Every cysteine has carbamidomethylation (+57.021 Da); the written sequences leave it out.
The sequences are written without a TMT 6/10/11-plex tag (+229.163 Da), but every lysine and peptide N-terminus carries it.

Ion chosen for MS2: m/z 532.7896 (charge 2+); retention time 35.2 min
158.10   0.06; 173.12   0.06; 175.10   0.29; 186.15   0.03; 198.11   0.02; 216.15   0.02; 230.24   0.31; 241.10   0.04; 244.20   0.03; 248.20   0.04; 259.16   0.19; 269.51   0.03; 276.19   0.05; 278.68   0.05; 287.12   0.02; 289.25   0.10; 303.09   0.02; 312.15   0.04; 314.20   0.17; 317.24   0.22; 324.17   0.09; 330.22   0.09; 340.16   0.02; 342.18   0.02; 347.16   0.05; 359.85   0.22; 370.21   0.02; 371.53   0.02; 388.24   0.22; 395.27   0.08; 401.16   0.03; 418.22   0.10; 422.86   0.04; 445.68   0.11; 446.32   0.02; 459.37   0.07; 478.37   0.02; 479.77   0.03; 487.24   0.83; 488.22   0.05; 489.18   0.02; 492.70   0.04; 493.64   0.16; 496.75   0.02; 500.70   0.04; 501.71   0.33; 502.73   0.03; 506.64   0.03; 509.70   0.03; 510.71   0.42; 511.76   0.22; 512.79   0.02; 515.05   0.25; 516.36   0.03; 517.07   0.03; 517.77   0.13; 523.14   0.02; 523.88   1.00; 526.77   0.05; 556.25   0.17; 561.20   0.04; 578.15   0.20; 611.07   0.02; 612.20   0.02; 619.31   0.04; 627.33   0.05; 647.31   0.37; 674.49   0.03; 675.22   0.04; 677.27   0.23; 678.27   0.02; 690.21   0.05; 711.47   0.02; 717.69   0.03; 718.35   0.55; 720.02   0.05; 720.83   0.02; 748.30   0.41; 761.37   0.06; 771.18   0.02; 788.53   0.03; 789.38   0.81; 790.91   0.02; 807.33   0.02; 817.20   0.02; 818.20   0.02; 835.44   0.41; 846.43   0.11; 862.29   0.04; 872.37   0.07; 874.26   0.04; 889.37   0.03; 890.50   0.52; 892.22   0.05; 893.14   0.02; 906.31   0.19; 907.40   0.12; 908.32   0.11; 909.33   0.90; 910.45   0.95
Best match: SAVCAATR - 0.99
Modifications: only the fixed ones | Formula: C40[13C]4H78N13[15N]O14S | Error: -0.1 ppm | Intensity explained: 49% | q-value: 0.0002 | Protein match: Narbonolide/10-deoxymethynolide synthase PikA1 (PAPYR_8948, A0ABQ8U9J5) | Protein positions: 10051-10058 | Protein's organism: Paratrimastix pyriformis | Observed mass: 1063.565 Da | Residues whose order the peaks leave open: none
Annotated peaks:
158.10	y1-NH3
175.10	y1
259.16	y2-NH3
276.19	y2
289.25	a1
317.24	b1
330.22	y3-NH3 or y6-H2O 2+
347.16	y3
370.21	b2-H2O
388.24	b2
401.16	y4-NH3
418.22	y4
459.37	a3
487.24	b3
488.22	b3 iso1
523.88	parent-H2O 2+
561.20	y5-NH3
578.15	y5
619.31	a4
647.31	b4
677.27	y6
678.27	y6 iso1
718.35	b5
748.30	y7
761.37	a6
789.38	b6
872.37	b7-H2O
890.50	b7

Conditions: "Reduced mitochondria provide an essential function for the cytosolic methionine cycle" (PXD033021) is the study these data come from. organism=Paratrimastix pyriformis. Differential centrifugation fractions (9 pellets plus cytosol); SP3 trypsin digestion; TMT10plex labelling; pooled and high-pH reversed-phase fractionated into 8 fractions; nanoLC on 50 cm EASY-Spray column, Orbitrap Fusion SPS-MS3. The sample: material: cells; tmt channels: differential centrifugation subcellular fractions (LOPIT). Cleaved with trypsin. Run on Orbitrap Fusion, fragmented with CID. Fragment masses are of low resolution, good to about 0.5 m/z.